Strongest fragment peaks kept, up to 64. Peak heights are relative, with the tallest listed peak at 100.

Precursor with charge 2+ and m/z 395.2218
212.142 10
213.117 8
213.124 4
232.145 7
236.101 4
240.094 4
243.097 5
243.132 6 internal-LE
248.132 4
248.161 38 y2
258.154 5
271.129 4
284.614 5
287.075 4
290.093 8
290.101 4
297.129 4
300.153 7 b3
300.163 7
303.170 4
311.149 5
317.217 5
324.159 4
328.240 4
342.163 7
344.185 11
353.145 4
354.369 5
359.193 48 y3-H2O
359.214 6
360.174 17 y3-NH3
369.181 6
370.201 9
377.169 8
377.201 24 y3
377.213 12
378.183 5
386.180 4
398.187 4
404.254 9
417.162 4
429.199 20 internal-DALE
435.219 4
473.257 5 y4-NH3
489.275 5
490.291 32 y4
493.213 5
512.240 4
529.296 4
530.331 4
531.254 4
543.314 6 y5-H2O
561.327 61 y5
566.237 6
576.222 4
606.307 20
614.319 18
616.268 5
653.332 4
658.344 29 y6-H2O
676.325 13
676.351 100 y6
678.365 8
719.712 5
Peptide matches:
1. LDALETK (confident, 99%)
PTMs: none; Calculated monoisotopic mass: 788.4280 Da; Mass error: +1.3 ppm; Bonds covered: 5 of 6; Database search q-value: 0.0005; Taxon: Brucella abortus; Residues the ladder does not order: T6-K7

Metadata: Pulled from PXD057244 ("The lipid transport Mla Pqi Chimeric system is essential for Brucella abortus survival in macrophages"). Sample source (organism): Brucella abortus. Sample details: material: cell lysate; extract: Strep-tag affinity pull-down of MpcA (MagStrep XT beads). The proteins were cleaved with trypsin. The spectra were recorded on timsTOF Pro.